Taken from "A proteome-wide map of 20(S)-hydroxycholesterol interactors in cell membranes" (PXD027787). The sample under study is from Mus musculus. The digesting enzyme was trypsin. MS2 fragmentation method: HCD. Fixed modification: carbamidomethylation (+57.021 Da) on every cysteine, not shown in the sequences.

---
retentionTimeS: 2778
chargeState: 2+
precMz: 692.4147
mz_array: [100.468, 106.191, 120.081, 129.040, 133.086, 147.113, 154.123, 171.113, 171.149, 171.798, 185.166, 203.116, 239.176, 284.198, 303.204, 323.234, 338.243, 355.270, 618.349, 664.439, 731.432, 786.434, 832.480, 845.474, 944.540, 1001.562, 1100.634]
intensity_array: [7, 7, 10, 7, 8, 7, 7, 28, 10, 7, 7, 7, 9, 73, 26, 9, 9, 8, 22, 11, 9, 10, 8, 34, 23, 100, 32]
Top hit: LGLVGVNLSLDGVK
Conf.: 99%
Elemental formula: C62H110N16O19; Calculated monoisotopic mass: 1382.8133 Da; Error: +1.1 ppm; Explained intensity: 72%; Bonds covered: 9 of 13; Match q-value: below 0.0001; Source protein: ATP-citrate synthase (Acly, Q91V92); Protein positions: 69-82; Taxon: Mus musculus; Neutral mass: 1382.815 Da; Residues the ladder does not order: L1-G2, S9-D11, G12-V13
Ion assignments:
147.113,y1
171.113,b2
284.198,b3
303.204,y3
618.349,y6
731.432,y7
845.474,y8
944.540,y9
1001.562,y10
1100.634,y11